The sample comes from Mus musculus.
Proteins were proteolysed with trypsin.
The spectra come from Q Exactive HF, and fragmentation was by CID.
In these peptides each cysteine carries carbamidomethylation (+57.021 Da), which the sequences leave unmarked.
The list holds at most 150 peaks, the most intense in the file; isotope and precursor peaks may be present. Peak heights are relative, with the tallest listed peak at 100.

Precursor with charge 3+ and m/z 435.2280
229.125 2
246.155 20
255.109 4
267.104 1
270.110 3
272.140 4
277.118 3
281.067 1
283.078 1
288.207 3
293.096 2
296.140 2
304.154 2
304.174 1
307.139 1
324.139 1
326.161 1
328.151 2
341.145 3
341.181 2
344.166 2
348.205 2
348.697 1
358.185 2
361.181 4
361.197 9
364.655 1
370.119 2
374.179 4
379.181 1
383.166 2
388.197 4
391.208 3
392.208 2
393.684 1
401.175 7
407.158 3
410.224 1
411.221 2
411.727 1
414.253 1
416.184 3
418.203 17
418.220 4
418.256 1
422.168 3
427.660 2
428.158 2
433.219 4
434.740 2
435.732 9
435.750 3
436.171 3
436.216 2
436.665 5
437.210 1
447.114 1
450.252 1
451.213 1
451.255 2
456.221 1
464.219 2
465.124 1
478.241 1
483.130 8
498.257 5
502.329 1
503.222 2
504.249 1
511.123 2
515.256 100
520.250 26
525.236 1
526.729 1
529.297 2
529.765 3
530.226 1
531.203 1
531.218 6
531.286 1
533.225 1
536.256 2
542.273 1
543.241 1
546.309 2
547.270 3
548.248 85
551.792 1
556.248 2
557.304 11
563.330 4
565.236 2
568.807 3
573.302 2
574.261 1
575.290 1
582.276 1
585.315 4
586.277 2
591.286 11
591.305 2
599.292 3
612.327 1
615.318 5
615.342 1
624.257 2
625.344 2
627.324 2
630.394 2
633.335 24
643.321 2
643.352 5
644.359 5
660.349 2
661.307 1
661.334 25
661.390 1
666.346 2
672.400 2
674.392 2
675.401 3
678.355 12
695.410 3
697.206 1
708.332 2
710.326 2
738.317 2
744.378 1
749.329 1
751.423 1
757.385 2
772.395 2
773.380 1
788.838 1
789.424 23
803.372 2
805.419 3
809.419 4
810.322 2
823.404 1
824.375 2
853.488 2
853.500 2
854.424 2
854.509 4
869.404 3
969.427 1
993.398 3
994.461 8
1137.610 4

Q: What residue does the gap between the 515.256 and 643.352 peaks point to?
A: Gap of 128.096 observed, consistent with residue mass 128.095 for lysine (K).

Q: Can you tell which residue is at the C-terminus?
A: Arginine, written R.

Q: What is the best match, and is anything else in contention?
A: {"DRFEIKPGDAR": 0.99}

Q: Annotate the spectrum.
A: 229.125 = y2-NH3, 246.155 = y2, 255.109 = b2-NH3, 270.110 = int. PGD, 272.140 = b2, 277.118 = int. FE, 304.174 = int. RF, 341.145 = int. PGDA, 361.181 = y3, 391.208 = a3, 401.175 = y4-NH3, 418.203 = y4, 433.219 = int. RFE, 515.256 = y5, 520.250 = a4, 529.765 = b9^2+, 530.226 = b4-H2O, 531.218 = b4-NH3, 548.248 = b4, 625.344 = y6-H2O, 633.335 = a5, 643.321 = b5-H2O, 643.352 = y6, 661.334 = b5, 772.395 = b6-NH3, 789.424 = b6

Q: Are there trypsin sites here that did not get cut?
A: Cleavage was missed after R2, for a total of 1.

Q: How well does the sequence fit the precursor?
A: Expected m/z 435.2300; deviation -4.5 ppm.

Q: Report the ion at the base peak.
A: m/z: 515.256 | Ion: y5 | Description: the last 5 residues (PGDAR), charge 1+

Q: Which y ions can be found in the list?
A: y2, y3, y4, y5 and y6.